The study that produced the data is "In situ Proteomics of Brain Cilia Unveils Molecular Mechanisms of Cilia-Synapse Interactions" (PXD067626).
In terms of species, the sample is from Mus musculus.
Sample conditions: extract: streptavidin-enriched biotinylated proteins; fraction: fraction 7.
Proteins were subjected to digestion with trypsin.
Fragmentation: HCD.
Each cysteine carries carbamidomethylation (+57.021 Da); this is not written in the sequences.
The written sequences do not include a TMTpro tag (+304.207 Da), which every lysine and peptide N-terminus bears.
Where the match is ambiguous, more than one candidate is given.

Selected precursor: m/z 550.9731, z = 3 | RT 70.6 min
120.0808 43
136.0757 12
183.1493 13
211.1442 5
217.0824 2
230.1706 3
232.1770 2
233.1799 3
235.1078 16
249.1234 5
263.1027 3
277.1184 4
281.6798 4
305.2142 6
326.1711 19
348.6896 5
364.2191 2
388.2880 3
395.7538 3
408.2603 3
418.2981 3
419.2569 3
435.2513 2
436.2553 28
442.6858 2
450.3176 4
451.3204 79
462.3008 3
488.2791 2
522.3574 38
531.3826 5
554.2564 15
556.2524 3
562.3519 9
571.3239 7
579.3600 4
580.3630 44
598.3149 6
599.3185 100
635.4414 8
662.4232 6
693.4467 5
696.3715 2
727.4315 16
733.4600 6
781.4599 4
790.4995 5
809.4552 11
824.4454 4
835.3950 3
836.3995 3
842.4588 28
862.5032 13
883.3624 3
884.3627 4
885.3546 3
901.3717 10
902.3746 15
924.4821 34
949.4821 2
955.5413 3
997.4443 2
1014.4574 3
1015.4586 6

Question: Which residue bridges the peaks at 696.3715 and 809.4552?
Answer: It works out to 113.0837, which fits leucine or isoleucine (L/I) (residue mass 113.0841).

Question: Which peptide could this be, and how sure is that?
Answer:
* MYPIDFEK (prob. 0.99)

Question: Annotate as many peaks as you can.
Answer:
| m/z | ion |
|---|---|
| 451.3204 | y1 |
| 580.3630 | y2 |
| 727.4315 | y3 |
| 364.2191 | y3²⁺ |
| 842.4588 | y4 |
| 955.5413 | y5 |
| 436.2553 | b1 |
| 599.3185 | b2 |
| 696.3715 | b3 |
| 809.4552 | b4 |
| 924.4821 | b5 |
| 562.3519 | y2-H2O |
| 281.6798 | y2-H2O²⁺ |
| 824.4454 | y4-H2O |
| 408.2603 | a1 |
| 571.3239 | a2 |
| 781.4599 | a4 |
| 183.1493 | int. PI-CO |
| 211.1442 | int. PI |
| 235.1078 | int. DF-CO |
| 249.1234 | int. FE-CO |
| 263.1027 | int. DF |
| 277.1184 | int. FE |
| 326.1711 | int. PID |
| 120.0808 | immonium F |
| 136.0757 | immonium Y |
| 305.2142 | intact tag |